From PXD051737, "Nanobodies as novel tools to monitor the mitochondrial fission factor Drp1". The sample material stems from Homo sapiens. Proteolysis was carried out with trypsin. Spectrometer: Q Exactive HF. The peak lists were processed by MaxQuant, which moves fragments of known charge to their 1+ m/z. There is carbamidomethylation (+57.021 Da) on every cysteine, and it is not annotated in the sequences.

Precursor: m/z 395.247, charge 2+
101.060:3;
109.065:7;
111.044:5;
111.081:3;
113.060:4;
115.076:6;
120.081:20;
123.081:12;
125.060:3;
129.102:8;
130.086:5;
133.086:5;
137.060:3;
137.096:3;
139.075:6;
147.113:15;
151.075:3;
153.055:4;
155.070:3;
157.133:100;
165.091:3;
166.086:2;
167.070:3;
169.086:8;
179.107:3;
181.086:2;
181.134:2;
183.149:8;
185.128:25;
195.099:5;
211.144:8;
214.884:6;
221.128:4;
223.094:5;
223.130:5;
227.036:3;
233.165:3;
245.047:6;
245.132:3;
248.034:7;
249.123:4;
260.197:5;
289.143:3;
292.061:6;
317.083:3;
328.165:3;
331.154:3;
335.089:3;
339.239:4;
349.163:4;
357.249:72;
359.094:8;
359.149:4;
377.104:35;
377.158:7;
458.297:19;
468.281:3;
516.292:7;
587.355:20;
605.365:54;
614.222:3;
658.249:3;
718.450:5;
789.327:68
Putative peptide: ALFTPLK
Probability correct: 99%
PTMs: none
Molecular formula: C39H64N8O9
Calculated monoisotopic mass: 788.4796 Da
Intensity explained: 55%
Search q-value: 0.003
Neutral mass: 788.479 Da
Cleavage: one end was not made by the enzyme
Order taken from the database: none
Fragment annotation:
- 120.081: Imm-F
- 129.102: y1-H2O
- 130.086: y1-NH3
- 147.113: y1
- 157.133: a2
- 183.149: PL-CO internal
- 185.128: b2
- 211.144: PL internal
- 221.128: FT-CO internal
- 249.123: FT internal
- 260.197: y2
- 339.239: y3-H2O
- 357.249: y3
- 458.297: y4
- 587.355: y5-H2O
- 605.365: y5
- 718.450: y6